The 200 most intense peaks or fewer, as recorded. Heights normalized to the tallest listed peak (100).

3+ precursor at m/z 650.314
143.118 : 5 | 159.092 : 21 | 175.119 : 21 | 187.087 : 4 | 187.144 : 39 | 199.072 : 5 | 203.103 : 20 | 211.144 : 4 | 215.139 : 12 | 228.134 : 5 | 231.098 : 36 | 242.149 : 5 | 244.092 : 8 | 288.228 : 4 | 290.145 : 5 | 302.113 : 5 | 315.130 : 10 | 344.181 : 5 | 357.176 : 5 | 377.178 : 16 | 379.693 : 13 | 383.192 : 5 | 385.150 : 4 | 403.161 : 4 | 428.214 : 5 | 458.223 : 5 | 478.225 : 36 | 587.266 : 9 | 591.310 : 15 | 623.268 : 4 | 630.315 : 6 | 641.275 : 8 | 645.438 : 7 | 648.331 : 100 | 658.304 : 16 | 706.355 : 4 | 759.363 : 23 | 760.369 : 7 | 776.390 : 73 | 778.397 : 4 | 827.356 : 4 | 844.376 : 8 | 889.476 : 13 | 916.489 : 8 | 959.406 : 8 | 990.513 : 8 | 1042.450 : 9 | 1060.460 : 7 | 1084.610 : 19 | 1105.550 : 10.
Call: TELNEAWDTLQGLTSDR, probability 99%
Elemental formula: C82H129N23O32
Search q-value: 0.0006
Organism: Mus musculus
Observed mass: 1947.920 Da
Peak annotations: y(6) 648.331, y(7) 776.390, int(TL-CO) 187.144, b(2) 231.098, y(4) 478.225, y(7)-NH3 759.363, imm. W 159.092, y(1) 175.119, a(2) 203.103, y(3) 377.178, b(6) 658.304, y(5) 591.310, y(7)-H2O++ 379.693, y(8) 889.476, int(TL) 215.139, int(NEA) 315.130, y(10) 1105.550, b(5) 587.266, b(9)-H2O 1042.450, int(NE) 244.092, b(6)-NH3 641.275, b(7) 844.376, b(8) 959.406, y(9) 990.513, y(7)-NH3 13C 760.369, b(9) 1060.460, y(6)-H2O 630.315, int(LN) 228.134, int(LQ) 242.149, y(2) 290.145, int(WD) 302.113, b(3) 344.181, int(ELN) 357.176, int(LNEA) 428.214, b(4) 458.223, int(WDT-H2O) 385.150, int(WDT) 403.161, b(7)-NH3 827.356

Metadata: The sample comes from Mus musculus. Recorded for this sample: material: brain. The protease used was trypsin. Measured on Q Exactive.